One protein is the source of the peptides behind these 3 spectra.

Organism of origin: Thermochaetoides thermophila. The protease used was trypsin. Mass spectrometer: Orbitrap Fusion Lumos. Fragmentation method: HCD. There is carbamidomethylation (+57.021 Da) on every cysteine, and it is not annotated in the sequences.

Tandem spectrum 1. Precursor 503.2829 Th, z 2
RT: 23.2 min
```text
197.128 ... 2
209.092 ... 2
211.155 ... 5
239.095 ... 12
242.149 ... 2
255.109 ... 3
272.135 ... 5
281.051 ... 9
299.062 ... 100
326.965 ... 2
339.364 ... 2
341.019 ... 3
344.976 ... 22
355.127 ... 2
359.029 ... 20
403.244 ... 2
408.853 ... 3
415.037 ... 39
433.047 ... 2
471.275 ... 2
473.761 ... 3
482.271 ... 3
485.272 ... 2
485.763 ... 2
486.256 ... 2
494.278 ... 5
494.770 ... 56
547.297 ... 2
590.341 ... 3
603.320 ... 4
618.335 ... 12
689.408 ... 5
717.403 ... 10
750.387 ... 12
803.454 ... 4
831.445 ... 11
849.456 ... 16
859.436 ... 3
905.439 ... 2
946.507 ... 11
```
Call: RVFGSAVNR, confident, 99%
Matched peaks:
- y2-NH3, 272.135
- b3, 403.244
- prec-H2O²⁺, 494.278
- prec-NH3²⁺, 494.770
- b5, 547.297
- a6, 590.341
- y6, 603.320
- b6, 618.335
- a7, 689.408
- b7, 717.403
- y7, 750.387
- a8, 803.454
- b8, 831.445
- y8, 849.456

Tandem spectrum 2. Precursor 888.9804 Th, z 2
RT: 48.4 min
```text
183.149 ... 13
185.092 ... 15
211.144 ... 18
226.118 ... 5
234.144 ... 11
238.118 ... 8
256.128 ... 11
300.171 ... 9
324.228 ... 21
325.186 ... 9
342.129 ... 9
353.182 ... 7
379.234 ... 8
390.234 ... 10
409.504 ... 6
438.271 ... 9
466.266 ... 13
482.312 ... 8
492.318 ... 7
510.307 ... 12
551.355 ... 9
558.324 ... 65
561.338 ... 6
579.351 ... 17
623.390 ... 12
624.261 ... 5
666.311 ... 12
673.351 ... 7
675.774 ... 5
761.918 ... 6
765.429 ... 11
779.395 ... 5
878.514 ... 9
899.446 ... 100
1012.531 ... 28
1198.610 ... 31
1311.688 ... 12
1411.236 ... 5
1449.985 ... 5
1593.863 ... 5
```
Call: SPAPLLWIPEDPAGVSK, confident, 99%
Matched peaks:
- int PL-CO, 183.149
- b2, 185.092
- int PL, 211.144
- int PAG, 226.118
- y2, 234.144
- b3-H2O, 238.118
- b3, 256.128
- int LW, 300.171
- int PLL, 324.228
- a4, 325.186
- int PED, 342.129
- b4, 353.182
- int PAPL, 379.234
- y4, 390.234
- a5, 438.271
- b5, 466.266
- int PAPLL, 492.318
- int PLLW, 510.307
- a6, 551.355
- y6, 558.324
- b6-H2O, 561.338
- b6, 579.351
- int PLLWI, 623.390
- y7, 673.351
- b7, 765.429
- b8, 878.514
- y9, 899.446
- y10, 1012.531
- y11, 1198.610
- y12, 1311.688

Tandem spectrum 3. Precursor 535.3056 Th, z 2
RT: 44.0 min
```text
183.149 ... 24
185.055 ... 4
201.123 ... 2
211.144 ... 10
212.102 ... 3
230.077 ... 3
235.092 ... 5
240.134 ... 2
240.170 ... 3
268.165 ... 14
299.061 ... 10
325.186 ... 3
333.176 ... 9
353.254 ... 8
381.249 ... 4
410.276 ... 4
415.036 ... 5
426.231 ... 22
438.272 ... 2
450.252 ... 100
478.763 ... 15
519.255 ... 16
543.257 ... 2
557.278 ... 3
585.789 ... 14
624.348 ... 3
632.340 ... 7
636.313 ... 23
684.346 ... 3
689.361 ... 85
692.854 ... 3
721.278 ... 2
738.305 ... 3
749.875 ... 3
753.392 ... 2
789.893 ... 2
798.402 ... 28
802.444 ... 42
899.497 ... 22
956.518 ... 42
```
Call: LGPLGLWGEK, confident, 99%
Matched peaks:
- int PL-CO, 183.149
- int PL, 211.144
- a3, 240.170
- b3, 268.165
- int GPLG, 325.186
- y3, 333.176
- a4, 353.254
- b4, 381.249
- a5, 410.276
- b5, 438.272
- y8²⁺, 450.252
- y9²⁺, 478.763
- y4, 519.255
- int PLGLWG, 624.348
- y5, 632.340
- y6, 689.361
- y7, 802.444
- y8, 899.497
- y9, 956.518

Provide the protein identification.
Putative phosphate metabolism protein (CTHT_0037950, G0S887, Chaetomium thermophilum).

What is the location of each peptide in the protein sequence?
RVFGSAVNR (209-217), LGPLGLWGEK (298-307), SPAPLLWIPEDPAGVSK (815-831).

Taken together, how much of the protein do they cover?
36 of 874 residues, which is 4%.